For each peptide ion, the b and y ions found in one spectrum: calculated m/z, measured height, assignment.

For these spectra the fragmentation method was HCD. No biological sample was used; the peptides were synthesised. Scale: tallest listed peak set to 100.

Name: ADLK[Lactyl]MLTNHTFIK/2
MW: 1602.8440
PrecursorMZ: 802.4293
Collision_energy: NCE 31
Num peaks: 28
147.113 61 y(1)
187.071 23 b(2)
260.197 36 y(2)
300.155 40 b(3)
407.265 26 y(3)
487.277 5 y(8)^2
500.271 72 b(4)
508.313 30 y(4)
552.797 1 y(9)^2
599.300 6 b(10)^2
631.312 37 b(5)
645.372 8 y(5)
652.855 44 y(10)^2
709.397 36 y(11)^2
729.376 1 b(12)^2
744.396 9 b(6)
759.415 24 y(6)
766.911 5 y(12)^2
845.444 1 b(7)
860.462 59 y(7)
959.487 21 b(8)
973.547 68 y(8)
1104.587 100 y(9)
1197.593 13 b(10)
1304.703 27 y(10)
1344.662 20 b(11)
1417.787 1 y(11)
1457.746 2 b(12)

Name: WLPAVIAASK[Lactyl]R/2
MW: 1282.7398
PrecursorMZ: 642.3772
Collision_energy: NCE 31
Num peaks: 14
175.119 100 y(1)
300.171 18 b(2)
359.216 1 y(6)^2
375.235 1 y(2)
462.267 4 y(3)
492.795 12 y(9)^2
533.304 40 y(4)
549.338 1 y(10)^2
567.329 7 b(5)
604.341 48 y(5)
717.425 45 y(6)
816.494 14 y(7)
887.531 12 y(8)
984.584 56 y(9)

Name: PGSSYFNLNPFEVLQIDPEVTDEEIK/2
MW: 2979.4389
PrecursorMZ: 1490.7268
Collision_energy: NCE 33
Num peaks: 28
147.113 5 y(1)
155.081 2 b(2)
242.114 7 b(3)
260.197 9 y(2)
329.146 5 b(4)
389.239 4 y(3)
492.209 8 b(5)
518.282 15 y(4)
633.309 10 y(5)
639.277 17 b(6)
734.357 21 y(6)
753.320 16 b(7)
833.425 10 y(7)
866.404 25 b(8)
962.468 6 y(8)
980.447 24 b(9)
1059.520 100 y(9)
1077.500 2 b(10)
1174.547 26 y(10)
1224.568 2 b(11)
1287.631 11 y(11)
1353.611 6 b(12)
1415.690 4 y(12)
1452.679 3 b(13)
1528.774 9 y(13)
1565.763 2 b(14)
1627.843 4 y(14)
1921.933 2 b(17)

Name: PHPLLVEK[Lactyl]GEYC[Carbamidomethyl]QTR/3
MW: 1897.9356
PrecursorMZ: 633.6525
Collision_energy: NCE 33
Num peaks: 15
175.119 33 y(1)
235.119 100 b(2)
276.167 20 y(2)
332.172 5 b(3)
404.225 34 y(3)
445.256 40 b(4)
493.787 5 b(8)^2
522.298 8 b(9)^2
558.340 71 b(5)
657.408 60 b(6)
786.451 42 b(7)
913.383 47 y(7)
986.567 10 b(8)
1043.588 11 b(9)
1172.631 14 b(10)